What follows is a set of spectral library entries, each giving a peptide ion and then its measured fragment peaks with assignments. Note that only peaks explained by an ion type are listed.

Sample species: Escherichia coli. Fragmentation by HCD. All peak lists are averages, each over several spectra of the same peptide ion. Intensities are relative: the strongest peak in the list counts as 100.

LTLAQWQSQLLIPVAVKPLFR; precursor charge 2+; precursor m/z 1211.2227
m/z = 175.119, h = 16, ion = y1
m/z = 215.139, h = 8, ion = b2
m/z = 310.213, h = 6, ion = b3-H2O
m/z = 313.188, h = 7, ion = int. LAQ
m/z = 414.236, h = 6, ion = int. TLAQ
m/z = 527.318, h = 8, ion = b5
m/z = 532.326, h = 23, ion = y4
m/z = 660.423, h = 13, ion = y5
m/z = 830.524, h = 7, ion = y7
m/z = 1026.651, h = 100, ion = y9
m/z = 1139.747, h = 21, ion = y10
m/z = 1169.630, h = 11, ion = b10
m/z = 1252.820, h = 24, ion = y11
m/z = 1365.904, h = 11, ion = y12
m/z = 1580.993, h = 22, ion = y14
m/z = 1709.038, h = 9, ion = y15
m/z = 1710.056, h = 11, ion = y15 M+1
m/z = 1895.163, h = 11, ion = y16
Confidence in the match: 99%

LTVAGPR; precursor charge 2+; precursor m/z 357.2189
m/z = 112.087, h = 6, ion = imm(R-NH3)
m/z = 127.087, h = 6, ion = int. GP-CO
m/z = 143.118, h = 10, ion = int. VA-CO
m/z = 155.082, h = 6, ion = int. GP
m/z = 158.092, h = 8, ion = y1-NH3
m/z = 171.113, h = 6, ion = int. VA
m/z = 173.129, h = 19, ion = int. TV-CO
m/z = 175.119, h = 47, ion = y1
m/z = 183.113, h = 9, ion = int. TV-H2O
m/z = 187.144, h = 87, ion = a2
m/z = 197.128, h = 28, ion = b2-H2O
m/z = 201.124, h = 11, ion = int. TV
m/z = 215.139, h = 32, ion = b2
m/z = 255.145, h = 22, ion = y2-NH3
m/z = 272.172, h = 13, ion = y2
m/z = 296.197, h = 10, ion = b3-H2O
m/z = 312.167, h = 20, ion = y3-NH3
m/z = 329.194, h = 34, ion = y3
m/z = 383.204, h = 13, ion = y4-NH3
m/z = 400.230, h = 88, ion = y4
m/z = 499.298, h = 100, ion = y5
m/z = 600.346, h = 45, ion = y6
Confidence in the match: 99%

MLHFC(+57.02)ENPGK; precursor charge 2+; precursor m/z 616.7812
m/z = 86.097, h = 32, ion = imm(L/I)
m/z = 102.055, h = 7, ion = imm(E)
m/z = 104.053, h = 6, ion = imm(M)
m/z = 110.072, h = 82, ion = imm(H)
m/z = 120.081, h = 100, ion = imm(F)
m/z = 129.102, h = 44, ion = y1-H2O
m/z = 130.086, h = 21, ion = y1-NH3
m/z = 147.113, h = 41, ion = y1
m/z = 187.108, h = 49, ion = y2-NH3
m/z = 204.134, h = 7, ion = y2
m/z = 217.137, h = 11, ion = a2
m/z = 301.187, h = 23, ion = y3
m/z = 382.191, h = 13, ion = b3
m/z = 494.719, h = 20, ion = y8++
m/z = 704.303, h = 6, ion = y6
m/z = 851.371, h = 14, ion = y7
m/z = 988.431, h = 6, ion = y8
Confidence in the match: 99%